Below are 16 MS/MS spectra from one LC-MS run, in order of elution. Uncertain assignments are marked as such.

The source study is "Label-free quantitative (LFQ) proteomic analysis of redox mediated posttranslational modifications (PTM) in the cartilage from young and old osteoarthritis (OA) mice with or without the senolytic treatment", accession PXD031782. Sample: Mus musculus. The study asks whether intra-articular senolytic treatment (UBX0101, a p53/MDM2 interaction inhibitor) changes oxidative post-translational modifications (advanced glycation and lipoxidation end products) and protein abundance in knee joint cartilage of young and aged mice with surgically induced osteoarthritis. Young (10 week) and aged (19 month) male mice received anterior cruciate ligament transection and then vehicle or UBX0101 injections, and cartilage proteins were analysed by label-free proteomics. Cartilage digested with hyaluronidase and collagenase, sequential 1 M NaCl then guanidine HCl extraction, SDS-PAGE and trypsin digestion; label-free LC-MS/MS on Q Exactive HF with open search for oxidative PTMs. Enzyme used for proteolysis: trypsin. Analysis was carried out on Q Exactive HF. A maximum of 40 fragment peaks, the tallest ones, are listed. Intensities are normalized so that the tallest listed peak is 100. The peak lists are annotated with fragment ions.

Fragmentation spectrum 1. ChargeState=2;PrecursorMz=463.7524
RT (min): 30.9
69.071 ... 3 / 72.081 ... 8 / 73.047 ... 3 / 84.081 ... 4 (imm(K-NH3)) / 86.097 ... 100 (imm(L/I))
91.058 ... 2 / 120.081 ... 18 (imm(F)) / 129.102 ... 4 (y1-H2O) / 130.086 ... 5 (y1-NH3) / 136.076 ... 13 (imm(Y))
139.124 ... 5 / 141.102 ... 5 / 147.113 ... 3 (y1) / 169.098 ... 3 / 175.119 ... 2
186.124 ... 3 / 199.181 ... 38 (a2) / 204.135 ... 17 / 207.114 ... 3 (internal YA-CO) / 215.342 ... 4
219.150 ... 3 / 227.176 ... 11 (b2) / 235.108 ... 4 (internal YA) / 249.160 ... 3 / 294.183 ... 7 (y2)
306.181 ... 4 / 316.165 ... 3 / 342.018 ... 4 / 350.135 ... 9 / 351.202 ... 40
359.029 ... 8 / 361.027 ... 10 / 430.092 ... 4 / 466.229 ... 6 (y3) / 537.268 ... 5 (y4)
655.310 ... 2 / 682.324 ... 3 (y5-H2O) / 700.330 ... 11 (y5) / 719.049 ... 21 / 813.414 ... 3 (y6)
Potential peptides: {"ILYAD(+57.02)FK": "favoured, 65%"}

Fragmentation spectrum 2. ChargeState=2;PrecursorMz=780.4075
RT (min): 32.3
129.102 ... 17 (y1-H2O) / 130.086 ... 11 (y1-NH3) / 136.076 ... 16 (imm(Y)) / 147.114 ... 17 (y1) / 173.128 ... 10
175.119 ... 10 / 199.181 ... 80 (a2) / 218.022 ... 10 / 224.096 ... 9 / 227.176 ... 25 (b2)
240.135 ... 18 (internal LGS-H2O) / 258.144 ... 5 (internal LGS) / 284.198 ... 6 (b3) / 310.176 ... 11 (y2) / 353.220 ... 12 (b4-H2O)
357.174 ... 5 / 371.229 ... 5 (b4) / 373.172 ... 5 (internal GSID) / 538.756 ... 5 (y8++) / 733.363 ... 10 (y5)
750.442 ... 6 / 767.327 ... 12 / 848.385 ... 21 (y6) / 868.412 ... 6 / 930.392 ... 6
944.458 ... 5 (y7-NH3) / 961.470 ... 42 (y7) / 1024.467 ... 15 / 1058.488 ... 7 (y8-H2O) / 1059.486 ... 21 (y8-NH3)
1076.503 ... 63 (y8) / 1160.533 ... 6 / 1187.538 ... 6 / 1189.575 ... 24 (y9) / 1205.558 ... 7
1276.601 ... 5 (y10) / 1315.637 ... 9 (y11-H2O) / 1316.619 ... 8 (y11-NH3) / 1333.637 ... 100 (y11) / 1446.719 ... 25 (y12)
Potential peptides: {"LLGSIDIDH(+57.02)TQYK": "favoured, 70%"}

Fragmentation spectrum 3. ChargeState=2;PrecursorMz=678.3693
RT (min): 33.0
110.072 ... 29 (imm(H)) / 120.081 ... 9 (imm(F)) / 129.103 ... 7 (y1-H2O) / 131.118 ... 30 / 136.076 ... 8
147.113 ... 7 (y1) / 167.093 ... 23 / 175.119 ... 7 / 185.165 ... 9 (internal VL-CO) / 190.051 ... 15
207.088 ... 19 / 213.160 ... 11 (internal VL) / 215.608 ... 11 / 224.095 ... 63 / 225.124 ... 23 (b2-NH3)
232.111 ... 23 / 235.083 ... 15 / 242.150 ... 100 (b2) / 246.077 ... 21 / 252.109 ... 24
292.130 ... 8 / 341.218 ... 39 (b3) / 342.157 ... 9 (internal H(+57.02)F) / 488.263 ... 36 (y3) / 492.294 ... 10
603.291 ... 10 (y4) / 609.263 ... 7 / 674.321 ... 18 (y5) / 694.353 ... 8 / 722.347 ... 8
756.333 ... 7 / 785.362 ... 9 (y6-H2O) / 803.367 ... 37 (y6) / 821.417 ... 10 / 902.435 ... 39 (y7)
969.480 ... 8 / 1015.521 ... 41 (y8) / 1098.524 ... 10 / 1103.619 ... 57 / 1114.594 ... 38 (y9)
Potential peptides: {"IQVLVEADH(+57.02)FK": "favoured, 75%"}

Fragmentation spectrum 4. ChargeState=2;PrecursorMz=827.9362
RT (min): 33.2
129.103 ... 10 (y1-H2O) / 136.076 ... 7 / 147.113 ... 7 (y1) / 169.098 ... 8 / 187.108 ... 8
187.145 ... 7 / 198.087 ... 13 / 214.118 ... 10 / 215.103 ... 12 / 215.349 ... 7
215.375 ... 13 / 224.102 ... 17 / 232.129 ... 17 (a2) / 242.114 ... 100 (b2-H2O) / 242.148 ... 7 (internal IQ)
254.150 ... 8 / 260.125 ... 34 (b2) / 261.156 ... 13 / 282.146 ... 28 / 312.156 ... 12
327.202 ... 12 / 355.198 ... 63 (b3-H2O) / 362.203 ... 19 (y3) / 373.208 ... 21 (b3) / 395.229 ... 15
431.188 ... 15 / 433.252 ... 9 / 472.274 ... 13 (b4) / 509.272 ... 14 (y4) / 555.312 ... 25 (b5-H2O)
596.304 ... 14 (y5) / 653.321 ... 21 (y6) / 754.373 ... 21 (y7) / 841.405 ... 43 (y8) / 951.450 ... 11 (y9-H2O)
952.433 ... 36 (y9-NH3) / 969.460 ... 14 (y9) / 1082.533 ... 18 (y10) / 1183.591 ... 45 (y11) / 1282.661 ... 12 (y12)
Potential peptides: {"(+57.02)-TTLVTIQSTGSFSQK": "favoured, 70%"}

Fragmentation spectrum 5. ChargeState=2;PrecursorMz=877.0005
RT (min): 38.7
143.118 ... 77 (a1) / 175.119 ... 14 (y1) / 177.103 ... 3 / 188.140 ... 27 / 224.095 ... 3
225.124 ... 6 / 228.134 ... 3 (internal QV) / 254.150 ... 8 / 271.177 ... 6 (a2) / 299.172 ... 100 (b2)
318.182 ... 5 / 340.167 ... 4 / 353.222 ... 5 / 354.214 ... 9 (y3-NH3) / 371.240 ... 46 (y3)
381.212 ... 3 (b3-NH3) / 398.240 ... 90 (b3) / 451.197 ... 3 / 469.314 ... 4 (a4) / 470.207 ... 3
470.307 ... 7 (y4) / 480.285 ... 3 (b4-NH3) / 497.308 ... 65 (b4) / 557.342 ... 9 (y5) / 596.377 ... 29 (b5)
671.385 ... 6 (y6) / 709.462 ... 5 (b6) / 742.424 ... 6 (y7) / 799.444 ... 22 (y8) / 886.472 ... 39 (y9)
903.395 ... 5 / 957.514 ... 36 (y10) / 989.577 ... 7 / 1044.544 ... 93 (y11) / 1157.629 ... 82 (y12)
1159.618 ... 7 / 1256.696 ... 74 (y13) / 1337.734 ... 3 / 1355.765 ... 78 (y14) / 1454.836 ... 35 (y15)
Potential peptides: {"(+57.02)-IQVVVLSASGANSVPVR": "favoured, 70%"}

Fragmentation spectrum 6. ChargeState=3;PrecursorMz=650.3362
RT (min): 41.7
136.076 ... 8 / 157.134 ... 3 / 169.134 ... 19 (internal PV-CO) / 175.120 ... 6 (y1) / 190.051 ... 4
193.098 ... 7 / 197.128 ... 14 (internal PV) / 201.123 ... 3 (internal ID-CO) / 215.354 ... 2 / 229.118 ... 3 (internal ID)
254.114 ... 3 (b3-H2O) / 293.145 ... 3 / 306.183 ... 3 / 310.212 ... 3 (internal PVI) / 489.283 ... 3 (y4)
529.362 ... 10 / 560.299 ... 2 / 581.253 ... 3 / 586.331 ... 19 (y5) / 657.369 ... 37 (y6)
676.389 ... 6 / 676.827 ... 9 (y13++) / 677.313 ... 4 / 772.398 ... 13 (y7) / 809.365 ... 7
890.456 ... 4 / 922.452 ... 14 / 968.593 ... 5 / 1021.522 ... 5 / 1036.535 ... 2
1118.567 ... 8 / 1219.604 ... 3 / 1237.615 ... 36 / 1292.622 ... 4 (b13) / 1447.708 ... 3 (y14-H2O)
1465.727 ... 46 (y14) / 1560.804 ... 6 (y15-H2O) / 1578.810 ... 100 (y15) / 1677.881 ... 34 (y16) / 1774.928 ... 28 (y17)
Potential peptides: {"SSPVIIDASTAIDAPSNLR, carrying a sodium ion in place of a proton (+21.982 Da) at an undetermined site": "probable, 90%"}
Protein's organism: Mus musculus

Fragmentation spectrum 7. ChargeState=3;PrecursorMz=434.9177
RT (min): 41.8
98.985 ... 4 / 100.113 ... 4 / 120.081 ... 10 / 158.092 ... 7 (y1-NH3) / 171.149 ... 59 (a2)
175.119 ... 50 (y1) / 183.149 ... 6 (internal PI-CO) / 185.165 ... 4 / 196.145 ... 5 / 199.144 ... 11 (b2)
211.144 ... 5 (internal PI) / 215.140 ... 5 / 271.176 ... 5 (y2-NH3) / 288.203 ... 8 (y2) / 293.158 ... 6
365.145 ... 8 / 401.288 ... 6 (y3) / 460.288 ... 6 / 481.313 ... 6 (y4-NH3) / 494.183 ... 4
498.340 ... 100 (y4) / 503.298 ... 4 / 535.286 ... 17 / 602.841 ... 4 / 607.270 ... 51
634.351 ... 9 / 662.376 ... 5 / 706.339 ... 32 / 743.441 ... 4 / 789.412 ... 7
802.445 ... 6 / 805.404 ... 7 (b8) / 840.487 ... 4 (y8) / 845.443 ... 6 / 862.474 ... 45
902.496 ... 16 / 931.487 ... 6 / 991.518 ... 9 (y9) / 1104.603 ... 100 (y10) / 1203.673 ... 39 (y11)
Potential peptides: {"VVLEGGIDPILR with a sodium ion in place of a proton (+21.982 Da) (unlocalised)": "probable, 90%"}
Protein's organism: Mus musculus

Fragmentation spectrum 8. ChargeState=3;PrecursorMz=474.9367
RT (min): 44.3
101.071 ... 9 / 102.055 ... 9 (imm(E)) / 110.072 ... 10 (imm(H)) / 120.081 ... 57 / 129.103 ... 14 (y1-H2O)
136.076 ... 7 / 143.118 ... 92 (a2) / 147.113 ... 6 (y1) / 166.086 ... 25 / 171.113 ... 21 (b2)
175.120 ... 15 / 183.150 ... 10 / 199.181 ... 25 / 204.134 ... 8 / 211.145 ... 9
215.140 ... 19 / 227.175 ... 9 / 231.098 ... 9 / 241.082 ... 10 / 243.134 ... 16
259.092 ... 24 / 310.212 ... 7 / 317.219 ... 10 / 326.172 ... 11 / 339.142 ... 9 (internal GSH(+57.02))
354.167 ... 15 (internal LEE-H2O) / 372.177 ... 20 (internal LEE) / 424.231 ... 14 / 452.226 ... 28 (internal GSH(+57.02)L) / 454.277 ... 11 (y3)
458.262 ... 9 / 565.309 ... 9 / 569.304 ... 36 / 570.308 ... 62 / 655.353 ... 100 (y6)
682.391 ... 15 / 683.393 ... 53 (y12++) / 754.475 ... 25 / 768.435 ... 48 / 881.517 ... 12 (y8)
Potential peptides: {"GLEELLIGGSH(+57.02)LK": "uncertain, 60%"}

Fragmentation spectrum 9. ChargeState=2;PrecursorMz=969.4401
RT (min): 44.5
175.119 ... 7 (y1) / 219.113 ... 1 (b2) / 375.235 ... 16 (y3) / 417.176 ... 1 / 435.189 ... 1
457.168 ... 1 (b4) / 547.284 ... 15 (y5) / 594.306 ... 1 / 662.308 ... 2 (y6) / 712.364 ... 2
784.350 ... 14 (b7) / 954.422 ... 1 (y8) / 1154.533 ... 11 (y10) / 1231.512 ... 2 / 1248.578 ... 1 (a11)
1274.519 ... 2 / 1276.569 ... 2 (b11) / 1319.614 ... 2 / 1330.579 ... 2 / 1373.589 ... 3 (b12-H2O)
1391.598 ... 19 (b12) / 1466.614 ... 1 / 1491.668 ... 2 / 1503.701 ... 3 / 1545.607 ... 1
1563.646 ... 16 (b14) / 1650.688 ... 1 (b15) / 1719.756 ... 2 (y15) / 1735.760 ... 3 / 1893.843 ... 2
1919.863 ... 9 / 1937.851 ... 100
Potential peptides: {"FASEIVDTVYEDGDSIR + a sodium ion in place of a proton (+21.982 Da) (site open)": "probable, 90%"}
Protein's organism: Mus musculus

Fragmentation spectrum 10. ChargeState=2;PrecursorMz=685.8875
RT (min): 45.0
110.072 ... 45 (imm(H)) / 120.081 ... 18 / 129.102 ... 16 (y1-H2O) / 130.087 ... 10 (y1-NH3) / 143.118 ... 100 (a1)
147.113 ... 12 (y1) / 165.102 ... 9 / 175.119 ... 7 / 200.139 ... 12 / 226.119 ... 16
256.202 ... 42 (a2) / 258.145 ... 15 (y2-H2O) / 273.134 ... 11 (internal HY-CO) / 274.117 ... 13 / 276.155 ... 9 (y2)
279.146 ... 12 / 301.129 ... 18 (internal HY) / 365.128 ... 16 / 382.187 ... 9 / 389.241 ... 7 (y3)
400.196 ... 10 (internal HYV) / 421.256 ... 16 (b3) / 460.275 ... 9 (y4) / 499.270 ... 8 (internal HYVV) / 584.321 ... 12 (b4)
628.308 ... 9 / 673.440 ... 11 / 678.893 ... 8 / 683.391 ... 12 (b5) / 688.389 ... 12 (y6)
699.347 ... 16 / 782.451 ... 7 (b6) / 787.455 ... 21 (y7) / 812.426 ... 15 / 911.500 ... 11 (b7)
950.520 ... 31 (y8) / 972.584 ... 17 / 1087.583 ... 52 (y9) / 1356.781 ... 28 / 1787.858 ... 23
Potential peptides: {"(+57.02)-IIHYVVEALEK": "uncertain, 60%"}

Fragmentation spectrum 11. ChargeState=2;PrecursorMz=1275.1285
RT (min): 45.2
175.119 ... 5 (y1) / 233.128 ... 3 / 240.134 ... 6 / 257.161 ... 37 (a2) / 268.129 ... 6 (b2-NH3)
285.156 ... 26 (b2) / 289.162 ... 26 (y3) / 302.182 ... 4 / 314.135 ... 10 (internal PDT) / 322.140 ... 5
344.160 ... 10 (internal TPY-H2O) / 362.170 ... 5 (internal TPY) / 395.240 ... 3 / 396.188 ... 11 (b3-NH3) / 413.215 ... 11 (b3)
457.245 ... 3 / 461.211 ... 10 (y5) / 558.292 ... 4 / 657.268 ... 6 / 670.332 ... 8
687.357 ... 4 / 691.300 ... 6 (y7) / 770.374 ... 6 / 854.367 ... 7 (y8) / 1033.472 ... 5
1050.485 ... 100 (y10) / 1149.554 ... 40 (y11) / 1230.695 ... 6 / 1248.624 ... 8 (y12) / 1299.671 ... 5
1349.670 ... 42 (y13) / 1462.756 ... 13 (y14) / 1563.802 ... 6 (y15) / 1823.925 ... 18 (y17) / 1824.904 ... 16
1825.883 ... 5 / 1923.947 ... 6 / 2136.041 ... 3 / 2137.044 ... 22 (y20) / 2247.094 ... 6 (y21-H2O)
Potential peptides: {"(+57.02)-NLQPDTPYTITVVPVYTEGDGGR": "favoured, 65%"}

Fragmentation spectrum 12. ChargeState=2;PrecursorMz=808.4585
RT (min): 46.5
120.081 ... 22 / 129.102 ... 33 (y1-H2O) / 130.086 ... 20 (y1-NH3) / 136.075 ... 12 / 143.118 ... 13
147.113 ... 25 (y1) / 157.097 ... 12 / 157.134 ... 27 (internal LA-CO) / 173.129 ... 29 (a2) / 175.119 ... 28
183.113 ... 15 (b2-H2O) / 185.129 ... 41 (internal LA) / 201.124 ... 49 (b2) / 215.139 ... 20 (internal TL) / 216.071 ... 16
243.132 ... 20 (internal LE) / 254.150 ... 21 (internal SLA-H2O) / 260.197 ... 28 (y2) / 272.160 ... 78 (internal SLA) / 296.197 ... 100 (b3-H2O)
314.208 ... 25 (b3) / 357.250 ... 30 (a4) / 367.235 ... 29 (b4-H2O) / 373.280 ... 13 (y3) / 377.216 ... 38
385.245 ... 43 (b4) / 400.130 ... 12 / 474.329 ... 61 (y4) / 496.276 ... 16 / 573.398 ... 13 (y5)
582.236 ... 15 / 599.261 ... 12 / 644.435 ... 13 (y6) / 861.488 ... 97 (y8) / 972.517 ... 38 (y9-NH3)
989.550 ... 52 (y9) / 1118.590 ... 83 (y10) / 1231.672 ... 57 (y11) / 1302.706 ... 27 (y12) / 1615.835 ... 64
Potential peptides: {"ISLALEQGC(+57.02)AVTLLK": "secure, 99%"}
Error: +0.6 ppm
Intensity explained: 81%
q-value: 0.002

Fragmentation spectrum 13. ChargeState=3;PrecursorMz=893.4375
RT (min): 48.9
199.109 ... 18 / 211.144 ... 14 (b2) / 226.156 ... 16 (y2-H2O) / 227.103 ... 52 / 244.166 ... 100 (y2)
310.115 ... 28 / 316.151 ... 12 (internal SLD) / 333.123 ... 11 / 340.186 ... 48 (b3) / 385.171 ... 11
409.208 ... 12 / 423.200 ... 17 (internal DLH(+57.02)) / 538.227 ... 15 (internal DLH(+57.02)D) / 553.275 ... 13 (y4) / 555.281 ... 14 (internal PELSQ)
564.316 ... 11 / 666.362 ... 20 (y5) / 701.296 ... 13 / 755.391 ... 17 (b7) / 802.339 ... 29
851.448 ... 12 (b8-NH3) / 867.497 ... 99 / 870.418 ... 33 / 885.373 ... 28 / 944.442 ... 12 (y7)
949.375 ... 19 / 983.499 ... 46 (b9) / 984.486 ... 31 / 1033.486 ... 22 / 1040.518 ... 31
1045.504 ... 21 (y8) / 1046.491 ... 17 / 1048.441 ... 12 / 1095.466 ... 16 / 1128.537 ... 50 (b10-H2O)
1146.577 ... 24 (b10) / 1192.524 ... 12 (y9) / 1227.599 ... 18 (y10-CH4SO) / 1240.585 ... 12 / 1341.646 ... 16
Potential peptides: {"IPELSQSLDYIQVM(+15.99)TYDLH(+57.02)DPK": "favoured, 70%", "IPELSQSLDYIQVM(+15.99)TYDLHD(+57.02)PK": "outside chance, 5%"}

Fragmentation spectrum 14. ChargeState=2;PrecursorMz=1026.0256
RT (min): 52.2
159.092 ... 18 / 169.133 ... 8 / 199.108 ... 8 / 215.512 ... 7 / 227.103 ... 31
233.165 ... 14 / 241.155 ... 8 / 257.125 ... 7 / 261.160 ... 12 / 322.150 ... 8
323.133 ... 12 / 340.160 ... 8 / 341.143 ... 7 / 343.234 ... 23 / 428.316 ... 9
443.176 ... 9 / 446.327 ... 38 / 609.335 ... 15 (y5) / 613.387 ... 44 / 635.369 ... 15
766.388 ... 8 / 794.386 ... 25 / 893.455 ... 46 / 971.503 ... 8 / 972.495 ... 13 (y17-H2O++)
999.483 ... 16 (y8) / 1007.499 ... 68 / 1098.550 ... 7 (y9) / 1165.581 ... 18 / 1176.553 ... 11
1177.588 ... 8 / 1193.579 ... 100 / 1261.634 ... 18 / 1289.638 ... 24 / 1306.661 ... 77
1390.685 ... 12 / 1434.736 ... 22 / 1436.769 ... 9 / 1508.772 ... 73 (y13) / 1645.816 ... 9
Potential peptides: {"SNPELPEALVFQDSVTFR isolated at M+2": "uncertain, 60%"}

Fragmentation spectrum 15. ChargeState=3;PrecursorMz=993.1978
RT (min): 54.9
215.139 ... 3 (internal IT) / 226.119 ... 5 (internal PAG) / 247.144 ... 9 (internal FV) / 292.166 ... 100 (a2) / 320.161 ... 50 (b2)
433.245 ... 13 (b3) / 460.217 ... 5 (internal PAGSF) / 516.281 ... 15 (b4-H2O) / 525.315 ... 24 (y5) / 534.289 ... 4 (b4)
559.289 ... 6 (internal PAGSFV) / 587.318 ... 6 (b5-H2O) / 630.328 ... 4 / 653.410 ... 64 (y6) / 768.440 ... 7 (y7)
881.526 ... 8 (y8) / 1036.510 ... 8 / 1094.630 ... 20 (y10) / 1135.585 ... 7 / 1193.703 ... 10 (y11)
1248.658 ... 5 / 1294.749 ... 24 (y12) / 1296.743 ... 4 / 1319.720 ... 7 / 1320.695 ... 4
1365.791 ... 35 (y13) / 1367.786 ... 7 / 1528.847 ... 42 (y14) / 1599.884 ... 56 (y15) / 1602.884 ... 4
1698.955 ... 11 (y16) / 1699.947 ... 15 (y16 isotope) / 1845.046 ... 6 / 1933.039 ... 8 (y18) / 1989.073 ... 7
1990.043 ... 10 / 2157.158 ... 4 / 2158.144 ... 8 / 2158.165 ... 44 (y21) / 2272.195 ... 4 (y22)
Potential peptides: {"(+57.02)-YVITATNPAGSFVAYATVNVLDKPGPVR": "favoured, 70%"}

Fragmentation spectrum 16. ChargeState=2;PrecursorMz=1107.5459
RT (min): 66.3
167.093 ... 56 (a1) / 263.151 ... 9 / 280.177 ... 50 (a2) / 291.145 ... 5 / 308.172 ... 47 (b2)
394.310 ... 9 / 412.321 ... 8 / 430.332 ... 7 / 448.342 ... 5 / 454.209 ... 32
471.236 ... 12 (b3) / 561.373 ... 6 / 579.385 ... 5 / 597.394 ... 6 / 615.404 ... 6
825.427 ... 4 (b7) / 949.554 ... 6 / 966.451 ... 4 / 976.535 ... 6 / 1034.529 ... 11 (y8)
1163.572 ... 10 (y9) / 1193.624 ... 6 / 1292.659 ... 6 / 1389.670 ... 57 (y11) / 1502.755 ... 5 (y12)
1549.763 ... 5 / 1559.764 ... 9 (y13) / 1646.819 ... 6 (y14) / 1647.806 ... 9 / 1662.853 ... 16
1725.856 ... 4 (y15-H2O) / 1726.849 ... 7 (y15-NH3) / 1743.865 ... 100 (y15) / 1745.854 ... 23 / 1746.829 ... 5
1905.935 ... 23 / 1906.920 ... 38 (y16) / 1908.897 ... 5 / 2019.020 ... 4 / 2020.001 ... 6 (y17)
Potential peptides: {"(+57.02)-HLYPSGLPEEYSFLTTFR": "favoured, 70%", "H(+57.02)LYPSGLPEEYSFLTTFR": "outside chance, 15%"}
Protein's organism: Mus musculus